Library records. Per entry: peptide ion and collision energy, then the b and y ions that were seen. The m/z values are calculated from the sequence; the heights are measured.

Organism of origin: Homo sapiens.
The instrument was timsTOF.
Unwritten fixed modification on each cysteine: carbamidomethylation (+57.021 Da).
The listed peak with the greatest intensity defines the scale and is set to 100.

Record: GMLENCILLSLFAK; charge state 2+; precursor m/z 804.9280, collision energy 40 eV
478.30 75 y4
565.33 60 y5
678.42 58 y6
705.27 57 b6
791.50 100 y7
904.59 42 y8
1064.62 50 y9
1178.66 50 y10
1307.70 26 y11

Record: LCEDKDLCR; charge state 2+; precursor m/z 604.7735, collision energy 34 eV
563.26 100 y4
691.36 62 y5
761.31 65 b6
806.38 71 y6
935.43 29 y7
1095.46 11 y8

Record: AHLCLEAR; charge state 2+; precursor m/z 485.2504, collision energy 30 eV
209.10 22 b2
246.16 19 y2
322.19 34 b3
482.22 18 b4
488.28 34 y4
595.30 25 b5
648.31 66 y5
724.34 31 b6
761.40 100 y6

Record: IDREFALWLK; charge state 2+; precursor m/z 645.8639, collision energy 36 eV
260.20 66 y2
446.28 58 y3
514.26 93 b4
630.40 41 y5
732.37 38 b6
845.45 100 b7
1031.53 53 b8
1144.61 66 b9

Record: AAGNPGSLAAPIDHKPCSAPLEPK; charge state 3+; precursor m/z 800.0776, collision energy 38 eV
244.17 33 y2
314.15 30 b4
411.20 58 b5
499.75 100 y9(2+)
583.34 42 y5
632.33 52 y11(2+)
654.38 6 y6
668.34 24 b8
794.91 57 y14(2+)
810.41 12 b10
830.43 62 y15(2+)
865.95 35 y16(2+)
872.93 63 b18(2+)
922.49 37 y17(2+)
966.01 41 y18(2+)
994.52 51 y19(2+)
998.50 43 y9
1043.04 49 y20(2+)
1078.03 29 b22(2+)
1126.59 17 y10
1263.65 36 y11

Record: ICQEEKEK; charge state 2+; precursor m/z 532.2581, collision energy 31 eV
276.16 34 y2
404.25 60 y3
531.22 37 b4
533.29 46 y4
660.27 15 b5
662.34 56 y5
790.39 100 y6
950.42 31 y7